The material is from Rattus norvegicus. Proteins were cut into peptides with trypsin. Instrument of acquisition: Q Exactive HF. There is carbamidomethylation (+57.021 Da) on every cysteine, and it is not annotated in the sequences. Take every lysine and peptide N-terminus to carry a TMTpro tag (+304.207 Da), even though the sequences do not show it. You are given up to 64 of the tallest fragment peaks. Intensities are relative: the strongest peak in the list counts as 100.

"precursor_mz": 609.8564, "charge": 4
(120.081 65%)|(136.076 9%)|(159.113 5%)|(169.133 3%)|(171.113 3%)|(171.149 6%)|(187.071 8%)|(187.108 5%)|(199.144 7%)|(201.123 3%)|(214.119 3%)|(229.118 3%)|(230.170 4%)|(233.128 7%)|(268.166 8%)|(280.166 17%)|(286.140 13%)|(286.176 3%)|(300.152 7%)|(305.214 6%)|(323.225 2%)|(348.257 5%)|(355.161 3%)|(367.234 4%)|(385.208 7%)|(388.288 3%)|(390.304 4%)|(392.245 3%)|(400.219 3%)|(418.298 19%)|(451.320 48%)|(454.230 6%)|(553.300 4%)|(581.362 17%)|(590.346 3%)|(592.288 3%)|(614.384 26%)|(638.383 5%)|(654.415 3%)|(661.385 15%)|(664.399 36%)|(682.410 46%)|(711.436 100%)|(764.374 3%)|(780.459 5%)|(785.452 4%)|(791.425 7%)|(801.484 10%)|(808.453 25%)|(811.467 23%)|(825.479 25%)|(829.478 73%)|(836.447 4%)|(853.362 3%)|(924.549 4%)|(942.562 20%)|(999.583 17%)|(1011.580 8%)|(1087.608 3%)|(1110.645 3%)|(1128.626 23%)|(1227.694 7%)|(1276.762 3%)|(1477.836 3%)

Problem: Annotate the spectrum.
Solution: immonium F = 120.081 | immonium Y = 136.076 | internal VS-CO = 159.113 | internal IG = 171.113 | internal VV-CO = 171.149 | internal GE = 187.071 | internal VS = 187.108 | internal VV = 199.144 | internal EV-CO = 201.123 | internal VN = 214.119 | internal EV = 229.118 | internal VVS-H2O = 268.166 | internal GEV = 286.140 | internal VVS = 286.176 | tag ion = 305.214 | internal GEVV = 385.208 | a1+ = 390.304 | internal VSVN = 400.219 | b1+ = 418.298 | y1+ = 451.320 | b2+ = 581.362 | y2+ = 614.384 | a3+ = 654.415 | b3-H2O+ = 664.399 | b3+ = 682.410 | y3+ = 711.436 | a4+ = 801.484 | y4-NH3+ = 808.453 | b4-H2O+ = 811.467 | y4+ = 825.479 | b4+ = 829.478 | y5+ = 924.549 | b5+ = 942.562 | b6+ = 999.583 | y6+ = 1011.580 | y7+ = 1110.645 | b7+ = 1128.626 | b8+ = 1227.694

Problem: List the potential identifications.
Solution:
1. IYTFIGEVVVSVNPYK | 0.99

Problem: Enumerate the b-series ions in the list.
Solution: b1, b2, b3, b4, b5, b6, b7 and b8.

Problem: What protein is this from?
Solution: Unconventional myosin-Id (Myo1d, Q63357), residues 38 to 53.

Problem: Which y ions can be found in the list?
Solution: y1, y2, y3, y4, y5, y6 and y7.

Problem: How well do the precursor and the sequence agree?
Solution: Calculated m/z 609.8563 implies an error of +0.1 ppm.